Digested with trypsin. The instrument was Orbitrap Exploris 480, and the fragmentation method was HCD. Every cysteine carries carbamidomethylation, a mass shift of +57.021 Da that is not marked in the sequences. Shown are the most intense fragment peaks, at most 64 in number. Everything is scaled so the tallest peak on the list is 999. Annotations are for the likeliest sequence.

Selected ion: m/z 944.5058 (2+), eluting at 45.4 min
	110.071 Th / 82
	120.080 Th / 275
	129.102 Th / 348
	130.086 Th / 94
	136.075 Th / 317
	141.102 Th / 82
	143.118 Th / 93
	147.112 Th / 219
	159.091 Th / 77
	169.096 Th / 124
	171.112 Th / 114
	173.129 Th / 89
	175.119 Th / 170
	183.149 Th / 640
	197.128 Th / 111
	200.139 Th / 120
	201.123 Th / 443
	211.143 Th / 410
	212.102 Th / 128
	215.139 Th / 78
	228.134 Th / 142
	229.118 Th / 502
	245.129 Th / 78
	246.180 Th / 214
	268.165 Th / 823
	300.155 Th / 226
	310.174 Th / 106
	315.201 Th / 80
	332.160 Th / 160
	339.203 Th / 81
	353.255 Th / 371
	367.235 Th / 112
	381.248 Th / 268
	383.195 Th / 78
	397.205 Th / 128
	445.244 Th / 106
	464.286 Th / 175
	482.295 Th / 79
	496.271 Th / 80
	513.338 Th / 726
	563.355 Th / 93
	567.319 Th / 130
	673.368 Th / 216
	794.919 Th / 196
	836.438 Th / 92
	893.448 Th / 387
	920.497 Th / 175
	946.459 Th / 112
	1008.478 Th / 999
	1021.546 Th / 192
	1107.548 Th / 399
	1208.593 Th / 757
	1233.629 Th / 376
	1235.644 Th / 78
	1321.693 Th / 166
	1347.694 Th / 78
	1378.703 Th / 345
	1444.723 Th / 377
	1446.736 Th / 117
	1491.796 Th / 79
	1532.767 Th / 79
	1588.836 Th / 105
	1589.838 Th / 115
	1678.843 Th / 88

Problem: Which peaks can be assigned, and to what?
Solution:
147.112  y1 +K
246.180  y2 +V
513.338  y5 +PGI
673.368  y6 +C
836.438  y7 +Y
893.448  y8 +G
1008.478  y9 +N(+0.98)
1107.548  y10 +V
1208.593  y11 +T
1378.703  y13 +GI
1491.796  y14 +L
1588.836  y15 +P
794.919  y15²⁺
229.118  b2 +DL
300.155  b3 +A
397.205  b4 +P
129.102  y1-H2O
130.086  y1-NH3
201.123  a2
141.102  int(AP-CO)
143.118  int(LG-CO)
169.096  int(AP)
171.112  int(LG)
183.149  int(PL-CO)
197.128  int(IT-H2O)
211.143  int(PL)
215.139  int(IT)
268.165  int(PLG)
339.203  int(APLG)
367.235  int(PGIV)
381.248  int(PLGI)
482.295  int(PLGIT)
136.075  Y immonium
1589.838  y15+i

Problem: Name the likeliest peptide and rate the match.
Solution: DLAPLGITVN(+0.98)GYCPGIVK
Estimated probability: 90%

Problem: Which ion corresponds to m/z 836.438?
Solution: m/z: 836.438 | Ion: y7 | Description: the last 7 residues (YCPGIVK), charge 1+